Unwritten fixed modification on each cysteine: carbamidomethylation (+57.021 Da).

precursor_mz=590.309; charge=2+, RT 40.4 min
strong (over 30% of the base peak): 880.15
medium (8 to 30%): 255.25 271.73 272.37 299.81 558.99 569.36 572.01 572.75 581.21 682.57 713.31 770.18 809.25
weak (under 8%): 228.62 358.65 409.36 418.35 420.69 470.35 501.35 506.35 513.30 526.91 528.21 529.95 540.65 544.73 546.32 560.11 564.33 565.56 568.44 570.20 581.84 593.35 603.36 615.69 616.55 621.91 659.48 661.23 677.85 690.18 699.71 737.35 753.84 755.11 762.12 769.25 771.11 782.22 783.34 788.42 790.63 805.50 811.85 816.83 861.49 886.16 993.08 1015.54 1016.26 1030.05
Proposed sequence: WIATDLADFK
Assignment confidence: very high, 98%
Elemental formula: C56H82N12O16
Theoretical neutral mass: 1178.5972 Da
Intensity explained: 36%
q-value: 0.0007
Source protein: Uncharacterized protein (C8U37_106103, A0A2T5IMC7)
Species: Trichococcus patagoniensis
Peak labels: {"271.73": "a2", "299.81": "b2", "558.99": "a5", "581.21": "precursor-H2O++", "690.18": "y6-H2O", "809.25": "y7", "880.15": "y8", "886.16": "b8"}

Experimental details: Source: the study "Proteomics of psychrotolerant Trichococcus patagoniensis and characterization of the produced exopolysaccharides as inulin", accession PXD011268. Organism(s): Trichococcus patagoniensis. The sample: strain: DSM 18806T; material: cells; treatment: growth at 0 °C; extract: French press lysate, in-gel tryptic digest; fraction: gel slice d. Digestion protease: trypsin. The mass spectrometer used was LTQ Orbitrap, with CID as the fragmentation method. The fragment scans are low resolution (about ±0.5 m/z).